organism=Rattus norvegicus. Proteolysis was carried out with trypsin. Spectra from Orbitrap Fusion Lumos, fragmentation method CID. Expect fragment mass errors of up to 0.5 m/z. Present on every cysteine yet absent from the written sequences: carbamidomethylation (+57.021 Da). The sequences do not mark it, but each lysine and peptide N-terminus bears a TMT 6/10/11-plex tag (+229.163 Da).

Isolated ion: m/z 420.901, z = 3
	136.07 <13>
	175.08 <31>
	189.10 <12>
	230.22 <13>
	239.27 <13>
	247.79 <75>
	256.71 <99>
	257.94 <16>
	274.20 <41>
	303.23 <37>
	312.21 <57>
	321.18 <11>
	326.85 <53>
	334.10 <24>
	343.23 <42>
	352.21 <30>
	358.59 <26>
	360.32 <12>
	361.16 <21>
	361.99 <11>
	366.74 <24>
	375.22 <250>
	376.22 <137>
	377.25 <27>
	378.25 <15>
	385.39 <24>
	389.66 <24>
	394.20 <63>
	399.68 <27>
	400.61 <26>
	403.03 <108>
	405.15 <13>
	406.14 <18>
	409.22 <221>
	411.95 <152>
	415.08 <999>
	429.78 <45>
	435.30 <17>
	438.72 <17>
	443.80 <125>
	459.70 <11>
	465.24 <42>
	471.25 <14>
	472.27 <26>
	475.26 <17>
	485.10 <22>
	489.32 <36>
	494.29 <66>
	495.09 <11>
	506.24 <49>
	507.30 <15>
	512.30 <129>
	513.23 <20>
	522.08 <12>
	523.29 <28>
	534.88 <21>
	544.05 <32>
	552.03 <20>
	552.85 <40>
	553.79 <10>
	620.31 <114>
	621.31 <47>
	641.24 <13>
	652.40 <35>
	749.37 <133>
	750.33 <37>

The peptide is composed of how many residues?
Its length is 8 residues.

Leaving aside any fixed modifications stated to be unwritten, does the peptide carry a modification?
No, nothing to report.

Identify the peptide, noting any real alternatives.
LYNEHTVR 0.99

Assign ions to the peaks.
ion	m/z
y1	175.08
y4(2+)	256.71
y2	274.20
b1	343.23
y3	375.22
prec-H2O(3+)	415.08
b5(2+)	443.80
b2	506.24
b2 isotope	507.30
y4	512.30
y4 isotope	513.23
b3	620.31
b3 isotope	621.31
b4	749.37
b4 isotope	750.33

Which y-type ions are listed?
y1, y2, y3 and y4.

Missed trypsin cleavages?
Missed cleavages: none.

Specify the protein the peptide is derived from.
Isoleucine--tRNA ligase, cytoplasmic (Iars1, F1LS86), residues 679 to 686.